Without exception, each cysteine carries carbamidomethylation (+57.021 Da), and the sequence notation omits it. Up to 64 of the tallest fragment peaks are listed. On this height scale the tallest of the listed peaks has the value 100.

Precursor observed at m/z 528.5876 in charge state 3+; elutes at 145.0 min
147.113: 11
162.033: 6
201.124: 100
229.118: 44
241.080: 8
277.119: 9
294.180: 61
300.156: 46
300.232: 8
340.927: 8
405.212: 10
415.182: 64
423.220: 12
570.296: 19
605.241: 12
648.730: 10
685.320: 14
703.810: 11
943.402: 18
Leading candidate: DLADLIEEDFEFK
Estimated probability: 0.99
Molecular formula: C72H106N14O26
Error: +0.4 ppm
Share of listed intensity explained: 87%
Backbone bonds with an ion: 9 of 12
Protein match: Protein-arginine deiminase C-terminal domain-containing protein (Bd1936, Q6MLS0)
Location: 416-428
Neutral mass: 1582.741 Da
Order taken from the database: D1-L2
Marked peaks:
  147.11 y1
  294.18 y2
  423.22 y3
  570.30 y4
  685.32 y5
  943.40 y7
  229.12 b2
  300.16 b3
  415.18 b4
  405.21 y3-18
  201.12 a2
  277.12 int FE

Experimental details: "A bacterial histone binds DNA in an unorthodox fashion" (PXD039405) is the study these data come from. Sample details: organism: Bdellovibrio bacteriovorus; material: cells; extract: whole cell extract; method: Q Exactive, HCD, 120 min gradient. Proteins were subjected to digestion with trypsin. Dissociation method: HCD.